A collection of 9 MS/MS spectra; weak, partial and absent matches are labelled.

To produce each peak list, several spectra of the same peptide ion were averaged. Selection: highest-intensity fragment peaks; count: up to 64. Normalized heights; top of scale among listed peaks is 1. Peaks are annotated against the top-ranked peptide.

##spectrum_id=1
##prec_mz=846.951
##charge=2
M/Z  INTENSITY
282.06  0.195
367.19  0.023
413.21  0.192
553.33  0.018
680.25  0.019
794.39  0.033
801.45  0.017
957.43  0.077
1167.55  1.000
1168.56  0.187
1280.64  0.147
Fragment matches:
282.06 b3-H2O
413.21 b4
680.25 y6
794.39 y7
957.43 y8
1167.55 y10
1168.56 y10 isotope
1280.64 y11
Putative IDs:
#1 LSVIIPLYNAGDDFR | 90%

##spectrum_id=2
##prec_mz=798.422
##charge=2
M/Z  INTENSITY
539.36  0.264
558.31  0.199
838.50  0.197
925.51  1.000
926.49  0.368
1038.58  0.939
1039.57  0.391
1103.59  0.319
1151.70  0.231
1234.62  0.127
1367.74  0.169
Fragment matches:
539.36 y4
558.31 b5
838.50 y7
925.51 y8
926.49 y8 isotope
1038.58 y9
1039.57 y9 isotope
1151.70 y10
1234.62 y11-H2O
1367.74 y12
Putative IDs:
#1 DIDTLISNNAL[Label:13C(6)]WSK | 90%

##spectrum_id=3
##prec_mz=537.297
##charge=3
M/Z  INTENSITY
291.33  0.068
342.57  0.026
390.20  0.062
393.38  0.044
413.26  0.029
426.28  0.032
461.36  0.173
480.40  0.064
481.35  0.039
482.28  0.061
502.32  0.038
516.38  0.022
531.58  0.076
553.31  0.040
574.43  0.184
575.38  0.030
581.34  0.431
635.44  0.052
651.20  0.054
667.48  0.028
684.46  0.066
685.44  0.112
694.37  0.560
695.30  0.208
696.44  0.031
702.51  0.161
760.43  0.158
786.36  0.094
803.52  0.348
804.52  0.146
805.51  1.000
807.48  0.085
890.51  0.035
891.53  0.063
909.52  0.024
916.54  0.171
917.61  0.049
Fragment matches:
291.33 b6^2+
482.28 a5
553.31 a6
574.43 y5
575.38 y5 isotope
581.34 b6
684.46 y6-H2O
685.44 y6-NH3
694.37 b7
695.30 b7 isotope
702.51 y6
803.52 y7
804.52 y7 isotope
807.48 b8
890.51 b9-H2O
916.54 y8
917.61 y8 isotope
Putative IDs:
#1 DTGHVAIITQL[Label:13C(6)]HGNK | 90%

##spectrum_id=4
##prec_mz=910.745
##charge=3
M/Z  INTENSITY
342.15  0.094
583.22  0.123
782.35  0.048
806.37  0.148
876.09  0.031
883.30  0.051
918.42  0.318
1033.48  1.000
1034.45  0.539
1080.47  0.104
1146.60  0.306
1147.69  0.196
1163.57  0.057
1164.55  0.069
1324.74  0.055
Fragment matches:
883.30 y16^2+
918.42 y8
1033.48 y9
1034.45 y9 isotope
1146.60 y10
1147.69 y10 isotope
1163.57 b10-NH3
1324.74 b12
Putative IDs:
#1 AFYDPENELTGSM[Oxidation]LIDLQSGNEDR | 60%

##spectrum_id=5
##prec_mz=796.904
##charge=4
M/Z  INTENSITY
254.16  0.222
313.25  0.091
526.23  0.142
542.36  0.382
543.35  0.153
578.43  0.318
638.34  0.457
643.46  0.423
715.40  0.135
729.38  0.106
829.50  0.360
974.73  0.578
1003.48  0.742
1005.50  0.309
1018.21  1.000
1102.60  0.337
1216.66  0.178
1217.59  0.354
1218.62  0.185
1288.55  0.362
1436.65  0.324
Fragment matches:
254.16 a3
829.50 y7
974.73 y18^2+
1018.21 y19^2+
1217.59 y10
1218.62 y10 isotope
1288.55 y11
Putative IDs:
#1 Q[Gln->pyro-Glu]AVAEIGAVASGISGSGPTLFALC[Carbamidomethyl]DKPETAQR | 60%

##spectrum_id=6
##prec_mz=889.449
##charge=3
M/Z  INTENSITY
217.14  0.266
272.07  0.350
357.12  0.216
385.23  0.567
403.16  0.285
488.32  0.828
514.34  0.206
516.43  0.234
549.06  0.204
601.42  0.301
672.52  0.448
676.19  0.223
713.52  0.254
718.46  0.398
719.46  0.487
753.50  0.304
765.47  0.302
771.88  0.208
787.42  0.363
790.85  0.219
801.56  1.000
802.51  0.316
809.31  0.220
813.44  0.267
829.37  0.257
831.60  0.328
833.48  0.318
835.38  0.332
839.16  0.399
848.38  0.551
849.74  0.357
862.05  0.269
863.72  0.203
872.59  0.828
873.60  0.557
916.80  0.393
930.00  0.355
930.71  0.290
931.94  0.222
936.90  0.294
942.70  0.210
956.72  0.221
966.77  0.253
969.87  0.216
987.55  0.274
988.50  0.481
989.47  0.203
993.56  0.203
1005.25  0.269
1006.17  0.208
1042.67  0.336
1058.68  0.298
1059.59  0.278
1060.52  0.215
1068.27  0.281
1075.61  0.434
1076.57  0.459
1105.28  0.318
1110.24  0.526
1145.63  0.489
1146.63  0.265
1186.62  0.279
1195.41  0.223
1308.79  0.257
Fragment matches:
217.14 a2
385.23 b4-H2O
403.16 b4
488.32 y4
516.43 b5
601.42 y5
672.52 y6
801.56 y7
802.51 y7 isotope
872.59 y8
873.60 y8 isotope
1058.68 y9
1145.63 y10
1146.63 y10 isotope
1308.79 y11
Putative IDs:
#1 LMSAIPLNGVC[Carbamidomethyl]DSYSWAEAISLLR | 90%

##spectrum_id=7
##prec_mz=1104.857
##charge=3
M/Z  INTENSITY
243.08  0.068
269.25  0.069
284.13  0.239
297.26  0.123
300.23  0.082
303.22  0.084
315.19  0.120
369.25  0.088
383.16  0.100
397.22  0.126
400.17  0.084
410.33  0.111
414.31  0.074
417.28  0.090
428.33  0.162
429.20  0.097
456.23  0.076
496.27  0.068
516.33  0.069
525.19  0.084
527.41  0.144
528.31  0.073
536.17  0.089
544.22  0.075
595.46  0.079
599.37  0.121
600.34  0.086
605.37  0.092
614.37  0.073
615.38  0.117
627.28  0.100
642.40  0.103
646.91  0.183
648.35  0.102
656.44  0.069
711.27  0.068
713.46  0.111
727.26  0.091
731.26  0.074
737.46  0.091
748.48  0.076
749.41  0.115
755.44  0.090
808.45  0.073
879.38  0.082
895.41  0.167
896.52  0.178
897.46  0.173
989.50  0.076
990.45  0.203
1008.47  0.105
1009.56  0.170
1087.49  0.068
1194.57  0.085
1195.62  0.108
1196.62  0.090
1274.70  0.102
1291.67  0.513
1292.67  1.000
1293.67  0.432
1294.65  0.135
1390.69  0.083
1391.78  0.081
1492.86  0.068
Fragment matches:
297.26 b4-H2O
303.22 y3
315.19 b4
410.33 b5-H2O
428.33 b5
527.41 b6
614.37 a7
642.40 b7
646.91 y12^2+
648.35 y6
737.46 b8-H2O
749.41 y7
755.44 b8
808.45 b9-H2O
879.38 y8-NH3 or b10-H2O
896.52 y8
1009.56 y9
1087.49 y20^2+
1195.62 y11
1274.70 y12-H2O
1292.67 y12
1293.67 y12 isotope
1391.78 y13
1492.86 y14
Putative IDs:
#1 AGSVIVDLAAQNGGN[Deamidated]C[Carbamidomethyl]EYTVPGEIFTTEN[Deamidated]GVK | 55%
#2 AGSVIVDLAAQN[Deamidated]GGNC[Carbamidomethyl]EYTVPGEIFTTEN[Deamidated]GVK | 45%

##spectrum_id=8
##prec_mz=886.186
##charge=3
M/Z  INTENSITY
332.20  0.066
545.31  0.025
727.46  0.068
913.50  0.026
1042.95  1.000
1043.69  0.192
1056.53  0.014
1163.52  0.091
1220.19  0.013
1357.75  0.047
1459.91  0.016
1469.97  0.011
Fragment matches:
332.20 b3
545.31 a5
727.46 y7
1042.95 y20^2+
1163.52 y22^2+
1469.97 y14
Putative IDs:
#1 FAIQIPYALGIIATRSVDTPVIGLK | 60%

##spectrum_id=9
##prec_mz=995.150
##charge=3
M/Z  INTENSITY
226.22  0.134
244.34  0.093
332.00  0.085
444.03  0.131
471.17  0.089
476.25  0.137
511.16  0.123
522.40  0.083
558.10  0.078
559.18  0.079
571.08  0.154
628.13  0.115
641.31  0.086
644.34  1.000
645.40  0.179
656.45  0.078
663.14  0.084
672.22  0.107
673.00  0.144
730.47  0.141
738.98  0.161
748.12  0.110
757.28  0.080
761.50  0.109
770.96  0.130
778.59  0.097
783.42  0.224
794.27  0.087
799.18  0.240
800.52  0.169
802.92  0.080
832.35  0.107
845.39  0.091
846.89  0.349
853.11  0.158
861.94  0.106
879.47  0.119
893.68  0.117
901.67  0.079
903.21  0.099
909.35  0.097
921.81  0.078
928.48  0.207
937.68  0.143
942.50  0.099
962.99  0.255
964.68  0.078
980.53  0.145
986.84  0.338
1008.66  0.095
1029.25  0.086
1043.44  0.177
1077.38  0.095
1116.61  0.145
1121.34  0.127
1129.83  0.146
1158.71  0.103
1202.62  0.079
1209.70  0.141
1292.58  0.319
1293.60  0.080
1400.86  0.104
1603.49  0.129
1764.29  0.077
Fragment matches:
226.22 b2
476.25 y5
522.40 y11^2+ or b5
558.10 y12^2+
644.34 y7
645.40 y7 isotope
656.45 y15-H2O^2+
783.42 y9-NH3 or b15-H2O^2+
800.52 y9
879.47 b8
928.48 y10
980.53 b9
1043.44 y11
1121.34 b23^2+
1158.71 y25-H2O^2+
1209.70 b11
1292.58 b12-H2O
Putative IDs:
#1 PQPQAQQTTQTTTTAAGSAADQGVPASGQGK | 90%

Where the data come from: Species sampled: Escherichia coli. Peptide fragmentation: HCD. Low-resolution MS/MS; allow 0.5 m/z on fragment masses.